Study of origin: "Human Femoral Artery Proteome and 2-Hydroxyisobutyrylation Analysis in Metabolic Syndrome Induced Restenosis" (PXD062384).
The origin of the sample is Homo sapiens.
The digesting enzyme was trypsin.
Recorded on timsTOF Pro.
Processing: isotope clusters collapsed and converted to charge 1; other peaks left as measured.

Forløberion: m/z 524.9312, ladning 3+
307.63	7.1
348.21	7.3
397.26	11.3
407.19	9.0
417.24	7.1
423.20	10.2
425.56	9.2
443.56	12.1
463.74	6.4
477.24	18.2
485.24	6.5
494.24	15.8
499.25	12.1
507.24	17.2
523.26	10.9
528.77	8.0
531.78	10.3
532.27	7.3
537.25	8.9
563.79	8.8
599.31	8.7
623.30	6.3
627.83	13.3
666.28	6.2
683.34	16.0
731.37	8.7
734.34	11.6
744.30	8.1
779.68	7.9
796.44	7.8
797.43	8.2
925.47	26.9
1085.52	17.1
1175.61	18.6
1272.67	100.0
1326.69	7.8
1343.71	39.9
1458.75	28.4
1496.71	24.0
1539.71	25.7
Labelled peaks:
- 348.21: int PLH
- 397.26: y3
- 423.20: int GDHL
- 477.24: int PLHE
- 523.26: y9-NH3 2+
- 531.78: y9 2+
- 627.83: y11-H2O 2+
- 683.34: y6
- 796.44: y7
- 925.47: y8
- 1175.61: y10
- 1272.67: y11
- 1326.69: y12-NH3
- 1343.71: y12
- 1458.75: y13
Peptide: NDAPLHEINGDHLK
Est. probability: 99%
Formula: C67H105N21O23
Calculated mass: 1571.7692 Da
Precursor error: +1.6 ppm
Cleavages seen: 9 of 13
Source protein: Glypican-4 (GPC4, O75487)
Location: 45-58
Protein's organism: Homo sapiens
Measured neutral mass: 1571.772 Da
Order not fixed by the main ion series: N9-D11, H12-K14